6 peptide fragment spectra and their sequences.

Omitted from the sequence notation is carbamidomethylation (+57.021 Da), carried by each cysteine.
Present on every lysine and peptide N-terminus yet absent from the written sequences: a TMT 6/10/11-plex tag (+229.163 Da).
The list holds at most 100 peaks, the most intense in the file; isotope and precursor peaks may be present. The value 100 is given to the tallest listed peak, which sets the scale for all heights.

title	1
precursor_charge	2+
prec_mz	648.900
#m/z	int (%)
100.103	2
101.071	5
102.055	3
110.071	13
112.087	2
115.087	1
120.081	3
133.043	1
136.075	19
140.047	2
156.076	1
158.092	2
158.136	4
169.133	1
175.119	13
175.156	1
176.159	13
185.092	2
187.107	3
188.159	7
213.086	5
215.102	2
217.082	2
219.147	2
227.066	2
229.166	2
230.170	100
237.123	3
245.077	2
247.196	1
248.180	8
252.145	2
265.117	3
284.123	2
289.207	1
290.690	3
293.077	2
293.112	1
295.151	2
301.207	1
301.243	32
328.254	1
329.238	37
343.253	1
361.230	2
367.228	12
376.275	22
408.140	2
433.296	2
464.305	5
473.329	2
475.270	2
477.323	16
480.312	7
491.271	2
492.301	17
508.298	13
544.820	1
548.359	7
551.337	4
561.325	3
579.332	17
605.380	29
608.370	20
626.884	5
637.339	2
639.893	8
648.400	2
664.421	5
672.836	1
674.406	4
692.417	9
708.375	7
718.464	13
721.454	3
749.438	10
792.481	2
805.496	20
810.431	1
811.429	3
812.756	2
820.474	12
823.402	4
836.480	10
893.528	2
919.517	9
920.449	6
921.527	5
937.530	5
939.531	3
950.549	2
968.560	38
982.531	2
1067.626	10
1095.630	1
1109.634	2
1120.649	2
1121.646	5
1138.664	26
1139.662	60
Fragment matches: 376.275 -> y1 +K, 477.323 -> y2 +T, 548.359 -> y3 +A, 605.380 -> y4 +G, 718.464 -> y5 +L, 805.496 -> y6 +S, 968.560 -> y7 +Y, 329.238 -> b1 +V, 492.301 -> b2 +Y, 579.332 -> b3 +S, 692.417 -> b4 +L, 749.438 -> b5 +G, 820.474 -> b6 +A, 921.527 -> b7 +T, 950.549 -> y7-H2O, 561.325 -> b3-H2O, 674.406 -> b4-H2O, 301.243 -> a1, 464.305 -> a2, 551.337 -> a3, 664.421 -> a4, 792.481 -> a6, 893.528 -> a7, 639.893 -> prec-H2O++, 136.075 -> Imm-Y, 230.170 -> whole tag
First choice: VYSLGATK
Match probability: 0.99
Explained intensity: 54%

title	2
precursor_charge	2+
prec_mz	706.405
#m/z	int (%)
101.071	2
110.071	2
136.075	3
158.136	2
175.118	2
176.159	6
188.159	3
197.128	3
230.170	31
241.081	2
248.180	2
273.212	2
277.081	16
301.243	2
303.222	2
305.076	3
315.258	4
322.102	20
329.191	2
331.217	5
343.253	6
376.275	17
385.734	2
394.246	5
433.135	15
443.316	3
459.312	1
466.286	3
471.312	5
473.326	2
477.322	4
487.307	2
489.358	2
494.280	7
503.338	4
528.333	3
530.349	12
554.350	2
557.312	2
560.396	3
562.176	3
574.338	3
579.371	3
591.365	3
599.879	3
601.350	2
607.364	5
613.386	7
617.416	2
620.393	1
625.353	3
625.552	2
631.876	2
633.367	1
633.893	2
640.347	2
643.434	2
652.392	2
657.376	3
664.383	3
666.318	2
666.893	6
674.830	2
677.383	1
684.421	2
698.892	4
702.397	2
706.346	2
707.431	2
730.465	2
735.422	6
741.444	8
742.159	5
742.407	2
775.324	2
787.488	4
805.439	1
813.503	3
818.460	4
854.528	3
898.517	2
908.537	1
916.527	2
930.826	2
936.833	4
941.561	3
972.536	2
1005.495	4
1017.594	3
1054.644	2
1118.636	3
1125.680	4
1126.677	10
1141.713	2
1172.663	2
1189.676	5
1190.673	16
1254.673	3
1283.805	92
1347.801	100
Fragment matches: 376.275 -> y1 +K, 530.349 -> y3 +PG, 677.383 -> y4 +M[Oxidation], 805.439 -> y6 +GA, 331.217 -> b1 +T, 494.280 -> b2 +Y, 607.364 -> b3 +I, 664.383 -> b4 +G, 735.422 -> b5 +A, 613.386 -> y4-CH4SO, 684.421 -> y5-CH4SO, 741.444 -> y6-CH4SO, 854.528 -> y7-CH4SO, 1017.594 -> y8-CH4SO, 818.460 -> b6-CH4SO, 972.536 -> b8-CH4SO, 303.222 -> a1, 466.286 -> a2, 579.371 -> a3, 707.431 -> a5, 136.075 -> Imm-Y, 230.170 -> whole tag
First choice: TYIGAM[Oxidation]PGK
Match probability: 0.90
Explained intensity: 22%

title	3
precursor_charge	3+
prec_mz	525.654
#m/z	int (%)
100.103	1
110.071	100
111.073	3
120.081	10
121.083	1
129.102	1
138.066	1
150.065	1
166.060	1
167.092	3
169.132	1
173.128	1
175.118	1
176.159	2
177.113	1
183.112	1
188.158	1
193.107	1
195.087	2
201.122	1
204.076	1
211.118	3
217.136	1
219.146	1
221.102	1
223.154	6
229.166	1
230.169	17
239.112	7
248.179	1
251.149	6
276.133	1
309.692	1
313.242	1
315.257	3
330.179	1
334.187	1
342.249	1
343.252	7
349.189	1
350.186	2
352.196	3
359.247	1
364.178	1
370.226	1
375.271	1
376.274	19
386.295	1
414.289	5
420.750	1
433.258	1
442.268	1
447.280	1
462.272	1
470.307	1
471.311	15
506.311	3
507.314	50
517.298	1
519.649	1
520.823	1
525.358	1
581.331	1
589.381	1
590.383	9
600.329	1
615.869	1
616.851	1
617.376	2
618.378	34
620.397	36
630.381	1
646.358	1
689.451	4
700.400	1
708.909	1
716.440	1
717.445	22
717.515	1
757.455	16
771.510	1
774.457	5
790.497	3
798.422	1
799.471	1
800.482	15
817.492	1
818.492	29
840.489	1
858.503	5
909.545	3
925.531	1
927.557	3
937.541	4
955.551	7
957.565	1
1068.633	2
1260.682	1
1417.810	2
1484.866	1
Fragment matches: 376.274 -> y1 +K, 507.314 -> y2 +M, 620.397 -> y3 +L, 757.455 -> y4 +H, 858.503 -> y5 +T, 957.565 -> y6 +V, 581.331 -> y8++ +GF, 616.851 -> y9++ +A, 343.252 -> b1 +I, 414.289 -> b2 +A, 471.311 -> b3 +G, 618.378 -> b4 +F, 717.445 -> b5 +V, 818.492 -> b6 +T, 955.551 -> b7 +H, 1068.633 -> b8 +L, 359.247 -> y1-NH3, 840.489 -> y5-H2O, 420.750 -> y5-H2O++, 800.482 -> b6-H2O, 937.541 -> b7-H2O, 315.257 -> a1, 386.295 -> a2, 590.383 -> a4, 689.451 -> a5, 790.497 -> a6, 927.557 -> a7, 519.649 -> prec-H2O+++, 173.128 -> internal-VT-CO, 183.112 -> internal-VT-H2O, 201.122 -> internal-VT, 211.118 -> internal-TH-CO, 221.102 -> internal-TH-H2O, 223.154 -> internal-HL-CO, 239.112 -> internal-TH, 251.149 -> internal-HL, 276.133 -> internal-AGF, 334.187 -> internal-THL-H2O, 352.196 -> internal-THL, 110.071 -> Imm-H, 120.081 -> Imm-F, 230.169 -> whole tag, 111.073 -> Imm-H M+1, 121.083 -> Imm-F M+1
First choice: IAGFVTHLMK
Match probability: 0.99
Explained intensity: 90%

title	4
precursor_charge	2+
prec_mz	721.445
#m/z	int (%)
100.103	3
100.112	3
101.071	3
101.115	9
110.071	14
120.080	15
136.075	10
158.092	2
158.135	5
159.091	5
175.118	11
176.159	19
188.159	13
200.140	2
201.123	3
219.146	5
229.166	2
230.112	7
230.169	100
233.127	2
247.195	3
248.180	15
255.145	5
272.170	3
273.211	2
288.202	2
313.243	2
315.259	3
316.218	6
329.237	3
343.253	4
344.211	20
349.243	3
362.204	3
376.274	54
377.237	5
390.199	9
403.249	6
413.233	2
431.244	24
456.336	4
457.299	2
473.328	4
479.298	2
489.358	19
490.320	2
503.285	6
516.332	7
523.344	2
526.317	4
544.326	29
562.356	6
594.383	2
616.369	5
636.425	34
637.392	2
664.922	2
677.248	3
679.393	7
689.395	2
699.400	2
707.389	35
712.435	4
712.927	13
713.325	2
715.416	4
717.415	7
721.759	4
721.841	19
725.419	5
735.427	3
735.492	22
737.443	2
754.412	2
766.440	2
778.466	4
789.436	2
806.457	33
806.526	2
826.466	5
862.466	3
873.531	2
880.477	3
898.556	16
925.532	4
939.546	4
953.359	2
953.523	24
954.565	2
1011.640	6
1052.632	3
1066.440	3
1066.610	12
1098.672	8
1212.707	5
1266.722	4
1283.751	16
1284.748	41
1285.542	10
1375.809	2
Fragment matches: 376.274 -> y1 +K, 489.358 -> y2 +I, 636.425 -> y3 +F, 735.492 -> y4 +V, 898.556 -> y5 +Y, 1011.640 -> y6 +L, 1098.672 -> y7 +S, 344.211 -> b1 +N, 431.244 -> b2 +S, 544.326 -> b3 +L, 707.389 -> b4 +Y, 806.457 -> b5 +V, 953.523 -> b6 +F, 1066.610 -> b7 +I, 413.233 -> b2-H2O, 526.317 -> b3-H2O, 789.436 -> b5-NH3, 316.218 -> a1, 403.249 -> a2, 516.332 -> a3, 679.393 -> a4, 778.466 -> a5, 925.532 -> a6, 712.435 -> prec-H2O++, 712.927 -> prec-NH3++, 201.123 -> internal-SL, 120.080 -> Imm-F, 136.075 -> Imm-Y, 230.169 -> whole tag
First choice: NSLYVFIK
Match probability: 0.99
Explained intensity: 58%

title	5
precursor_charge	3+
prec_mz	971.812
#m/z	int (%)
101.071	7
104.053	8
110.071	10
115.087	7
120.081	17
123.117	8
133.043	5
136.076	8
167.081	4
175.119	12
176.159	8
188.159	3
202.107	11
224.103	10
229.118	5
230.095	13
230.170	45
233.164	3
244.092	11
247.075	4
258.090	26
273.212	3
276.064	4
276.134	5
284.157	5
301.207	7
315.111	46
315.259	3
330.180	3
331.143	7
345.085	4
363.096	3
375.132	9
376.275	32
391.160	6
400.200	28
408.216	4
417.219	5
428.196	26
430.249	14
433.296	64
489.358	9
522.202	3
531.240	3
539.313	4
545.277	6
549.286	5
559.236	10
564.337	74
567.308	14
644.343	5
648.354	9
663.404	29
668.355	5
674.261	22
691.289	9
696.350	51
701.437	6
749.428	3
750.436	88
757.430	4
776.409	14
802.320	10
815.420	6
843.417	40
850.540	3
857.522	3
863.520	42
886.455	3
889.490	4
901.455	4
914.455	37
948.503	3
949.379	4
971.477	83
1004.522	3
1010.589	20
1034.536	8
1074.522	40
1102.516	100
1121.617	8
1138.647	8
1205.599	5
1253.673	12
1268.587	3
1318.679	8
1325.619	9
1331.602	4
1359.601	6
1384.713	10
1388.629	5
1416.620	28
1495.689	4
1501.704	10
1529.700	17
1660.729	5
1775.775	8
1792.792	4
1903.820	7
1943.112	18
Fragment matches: 376.275 -> y1 +K, 433.296 -> y2 +G, 564.337 -> y3 +M, 663.404 -> y4 +V, 750.436 -> y5 +S, 863.520 -> y6 +I, 1010.589 -> y7 +F, 1138.647 -> y8 +Q, 1253.673 -> y9 +D, 1384.713 -> y10 +M, 301.207 -> b1 +A, 430.249 -> b2 +E, 567.308 -> b3 +H, 284.157 -> b3++, 696.350 -> b4 +E, 843.417 -> b5 +F, 914.455 -> b6 +A, 1102.516 -> b8 +GM, 1359.601 -> b10 +PC, 1416.620 -> b11 +G, 1529.700 -> b12 +I, 1775.775 -> b14 +MD, 1903.820 -> b15 +Q, 1121.617 -> y8-NH3, 273.212 -> a1, 539.313 -> a3, 668.355 -> a4, 815.420 -> a5, 886.455 -> a6, 1074.522 -> a8, 1331.602 -> a10, 1388.629 -> a11, 1501.704 -> a12, 230.095 -> internal-PC-CO, 244.092 -> internal-DQ, 247.075 -> internal-MD, 258.090 -> internal-PC, 276.134 -> internal-QF, 315.111 -> internal-PCG, 331.143 -> internal-CGI, 375.132 -> internal-MDQ, 391.160 -> internal-DQF, 428.196 -> internal-PCGI, 522.202 -> internal-MDQF, 559.236 -> internal-PCGIM, 674.261 -> internal-PCGIMD, 101.071 -> Imm-Q, 104.053 -> Imm-M, 110.071 -> Imm-H, 120.081 -> Imm-F, 133.043 -> Imm-C(cam), 230.170 -> whole tag
First choice: AEHEFAGMPCGIMDQFISVMGK
Match probability: 0.99
Explained intensity: 74%

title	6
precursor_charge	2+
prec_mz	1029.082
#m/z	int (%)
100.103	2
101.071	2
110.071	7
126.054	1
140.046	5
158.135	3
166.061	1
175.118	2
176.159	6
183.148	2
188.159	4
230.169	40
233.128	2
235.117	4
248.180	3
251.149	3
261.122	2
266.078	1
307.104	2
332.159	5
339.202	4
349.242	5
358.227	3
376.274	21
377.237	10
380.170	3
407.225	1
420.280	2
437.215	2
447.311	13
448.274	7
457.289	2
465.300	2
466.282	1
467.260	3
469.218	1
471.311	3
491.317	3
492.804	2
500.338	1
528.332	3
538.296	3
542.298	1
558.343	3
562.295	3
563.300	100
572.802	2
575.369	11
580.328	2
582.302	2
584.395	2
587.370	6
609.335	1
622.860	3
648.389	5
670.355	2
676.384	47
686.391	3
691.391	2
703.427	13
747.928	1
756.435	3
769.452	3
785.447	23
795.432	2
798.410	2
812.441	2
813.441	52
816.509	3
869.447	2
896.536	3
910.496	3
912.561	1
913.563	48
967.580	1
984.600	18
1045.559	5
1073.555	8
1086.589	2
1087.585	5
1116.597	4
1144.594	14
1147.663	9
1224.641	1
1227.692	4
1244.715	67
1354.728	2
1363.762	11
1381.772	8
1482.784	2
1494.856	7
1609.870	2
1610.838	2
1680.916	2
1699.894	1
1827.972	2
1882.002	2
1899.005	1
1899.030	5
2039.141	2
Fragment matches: 376.274 -> y1 +K, 447.311 -> y2 +A, 575.369 -> y3 +Q, 703.427 -> y4 +Q, 816.509 -> y5 +I, 913.563 -> y6 +P, 984.600 -> y7 +A, 492.804 -> y7++, 1147.663 -> y8 +Y, 1244.715 -> y9 +P, 622.860 -> y9++, 1381.772 -> y10 +H, 691.391 -> y10++, 1494.856 -> y11 +I, 747.928 -> y11++, 1609.870 -> y12 +D, 1680.916 -> y13 +A, 377.237 -> b1 +F, 448.274 -> b2 +A, 563.300 -> b3 +D, 676.384 -> b4 +I, 813.441 -> b5 +H, 910.496 -> b6 +P, 1073.555 -> b7 +Y, 1144.594 -> b8 +A, 572.802 -> b8++, 1354.728 -> b10 +PI, 1482.784 -> b11 +Q, 1610.838 -> b12 +Q, 558.343 -> y3-NH3, 896.536 -> y6-NH3, 967.580 -> y7-NH3, 1227.692 -> y9-NH3, 795.432 -> b5-H2O, 349.242 -> a1, 420.280 -> a2, 648.389 -> a4, 785.447 -> a5, 1045.559 -> a7, 1116.597 -> a8, 233.128 -> internal-PY-CO, 235.117 -> internal-HP, 251.149 -> internal-IH, 261.122 -> internal-PY, 332.159 -> internal-PYA, 339.202 -> internal-PIQ, 437.215 -> internal-ADIH, 467.260 -> internal-PIQQ, 469.218 -> internal-HPYA, 538.296 -> internal-PIQQA, 542.298 -> internal-PYAPI, 670.355 -> internal-PYAPIQ, 101.071 -> Imm-Q, 110.071 -> Imm-H, 230.169 -> whole tag
First choice: FADIHPYAPIQQAK
Match probability: 0.99
Explained intensity: 84%

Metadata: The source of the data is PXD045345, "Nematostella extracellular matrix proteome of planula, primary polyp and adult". The analysed material came from Nematostella vectensis. Enzyme used for proteolysis: trypsin. Mass spectrometer used: Q Exactive.